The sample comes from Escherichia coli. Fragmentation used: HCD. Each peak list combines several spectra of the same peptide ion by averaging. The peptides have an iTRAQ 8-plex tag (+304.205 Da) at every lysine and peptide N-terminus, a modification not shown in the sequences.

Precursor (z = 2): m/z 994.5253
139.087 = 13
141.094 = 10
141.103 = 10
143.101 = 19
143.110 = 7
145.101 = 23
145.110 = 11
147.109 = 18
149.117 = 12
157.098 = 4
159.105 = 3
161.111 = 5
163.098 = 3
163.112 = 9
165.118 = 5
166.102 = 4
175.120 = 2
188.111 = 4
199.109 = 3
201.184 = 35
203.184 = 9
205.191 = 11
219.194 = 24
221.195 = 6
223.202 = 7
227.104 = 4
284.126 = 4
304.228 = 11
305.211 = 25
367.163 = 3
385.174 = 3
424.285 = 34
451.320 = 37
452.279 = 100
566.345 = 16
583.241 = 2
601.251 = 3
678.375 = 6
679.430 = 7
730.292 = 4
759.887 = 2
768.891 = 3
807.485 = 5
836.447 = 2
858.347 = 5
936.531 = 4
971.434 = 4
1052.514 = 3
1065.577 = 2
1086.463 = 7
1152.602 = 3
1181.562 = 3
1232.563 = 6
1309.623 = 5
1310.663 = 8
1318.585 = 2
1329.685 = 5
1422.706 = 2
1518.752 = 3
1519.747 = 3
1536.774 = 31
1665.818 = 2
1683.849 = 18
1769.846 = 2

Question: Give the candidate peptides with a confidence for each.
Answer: FPEGTSEEQIDK, 99%

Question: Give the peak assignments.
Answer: [(452.279, "b1"), (451.320, "y1"), (424.285, "a1"), (1536.774, "y11"), (305.211, "intact tag"), (566.345, "y2"), (1310.663, "y9"), (679.430, "y3"), (678.375, "b3"), (807.485, "y4"), (1309.623, "b9"), (936.531, "y5"), (227.104, "internal-PE"), (284.126, "internal-PEG"), (1181.562, "b8"), (385.174, "internal-PEGT"), (1519.747, "b11-H2O"), (1518.752, "y11-H2O"), (768.891, "y11++"), (601.251, "internal-PEGTSE"), (1152.602, "y7"), (1052.514, "b7"), (199.109, "internal-PE-CO"), (1065.577, "y6"), (759.887, "y11-H2O++"), (836.447, "b5"), (1422.706, "b10")]